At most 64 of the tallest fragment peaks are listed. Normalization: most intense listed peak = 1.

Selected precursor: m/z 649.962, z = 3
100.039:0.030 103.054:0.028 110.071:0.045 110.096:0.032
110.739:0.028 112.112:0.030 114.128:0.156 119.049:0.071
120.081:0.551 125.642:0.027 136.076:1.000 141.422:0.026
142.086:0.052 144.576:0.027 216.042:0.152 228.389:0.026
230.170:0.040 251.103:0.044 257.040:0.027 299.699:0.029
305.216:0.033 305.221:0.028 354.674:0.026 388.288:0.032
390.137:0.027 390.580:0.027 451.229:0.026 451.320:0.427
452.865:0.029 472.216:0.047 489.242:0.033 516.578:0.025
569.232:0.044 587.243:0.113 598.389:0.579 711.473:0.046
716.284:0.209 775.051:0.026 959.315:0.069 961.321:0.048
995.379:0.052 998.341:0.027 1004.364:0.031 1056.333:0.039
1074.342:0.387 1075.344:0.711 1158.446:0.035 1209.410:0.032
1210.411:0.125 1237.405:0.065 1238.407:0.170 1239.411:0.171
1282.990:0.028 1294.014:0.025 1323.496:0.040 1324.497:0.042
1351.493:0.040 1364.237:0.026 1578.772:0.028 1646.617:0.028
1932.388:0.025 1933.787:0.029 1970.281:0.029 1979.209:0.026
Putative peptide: [Acetyl]-GTRDDEY[Phospho]DYLFK[TMTpro] (confidence 99%)
Modified residues: acetylation on the N-terminus, phosphorylation on Y7 and a TMTpro tag on K12; Formula: C78[13C]7H124N17[15N]2O31P; Backbone bonds with an ion: 9 of 11; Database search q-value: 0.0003; Measured neutral mass: 1946.864 Da; Stretches of unproven order: T2-D4
What each peak is:
b1	100.039
imm(F)	120.081
imm(Y)	136.076
imm(Y(ph))	216.042
y2 2+	299.699
intact tag	305.216
y1	451.320
b4	472.216
b5-H2O	569.232
b5	587.243
y2	598.389
y3	711.473
b6	716.284
b7	959.315
b8-H2O	1056.333
b8	1074.342
a9	1209.410
b9	1237.405

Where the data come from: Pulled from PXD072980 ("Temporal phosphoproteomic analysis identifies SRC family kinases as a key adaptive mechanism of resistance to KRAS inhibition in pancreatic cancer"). The biological material was derived from Homo sapiens. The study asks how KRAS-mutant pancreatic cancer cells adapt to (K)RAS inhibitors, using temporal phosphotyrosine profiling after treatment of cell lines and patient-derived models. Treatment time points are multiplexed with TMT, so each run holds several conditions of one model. The sample: strain: SW1990; material: pancreatic cancer cells. Protein digestion was performed with trypsin. Precursors were fragmented using HCD; instrument: Orbitrap Exploris 480.